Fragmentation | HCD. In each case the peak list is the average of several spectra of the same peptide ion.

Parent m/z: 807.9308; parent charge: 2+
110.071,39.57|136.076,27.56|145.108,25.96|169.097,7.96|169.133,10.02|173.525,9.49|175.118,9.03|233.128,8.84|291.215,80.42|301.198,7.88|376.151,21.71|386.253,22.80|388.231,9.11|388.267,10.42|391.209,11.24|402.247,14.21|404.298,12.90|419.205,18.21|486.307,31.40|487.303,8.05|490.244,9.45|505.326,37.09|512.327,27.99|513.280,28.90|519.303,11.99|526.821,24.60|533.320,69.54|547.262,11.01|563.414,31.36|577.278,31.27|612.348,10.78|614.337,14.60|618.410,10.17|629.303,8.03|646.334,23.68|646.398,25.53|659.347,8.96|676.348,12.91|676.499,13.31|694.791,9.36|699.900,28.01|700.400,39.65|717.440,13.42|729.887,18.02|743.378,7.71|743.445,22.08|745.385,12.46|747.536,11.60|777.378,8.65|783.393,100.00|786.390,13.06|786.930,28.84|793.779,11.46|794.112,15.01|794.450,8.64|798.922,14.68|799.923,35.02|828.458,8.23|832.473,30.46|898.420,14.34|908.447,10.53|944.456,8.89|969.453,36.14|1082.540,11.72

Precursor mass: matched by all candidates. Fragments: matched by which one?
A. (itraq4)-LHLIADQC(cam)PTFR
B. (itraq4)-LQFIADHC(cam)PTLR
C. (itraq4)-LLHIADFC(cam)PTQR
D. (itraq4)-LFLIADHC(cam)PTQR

B ((itraq4)-LQFIADHC(cam)PTLR). For the b and y ions, the match counts are 1 for A, 12 for B, 1 for C and 1 for D.

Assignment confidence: 99%
Peak annotations: 110.07 immonium H; 145.11 intact tag; 175.12 y1; 386.25 b2; 486.31 y4; 487.30 y4 isotope; 505.33 a3; 533.32 b3; 618.41 a4; 629.30 y5-NH3; 646.33 y5; 646.40 b4; 717.44 b5; 783.39 y6; 798.92 p-H2O^2+; 832.47 b6; 898.42 y7; 969.45 y8; 1082.54 y9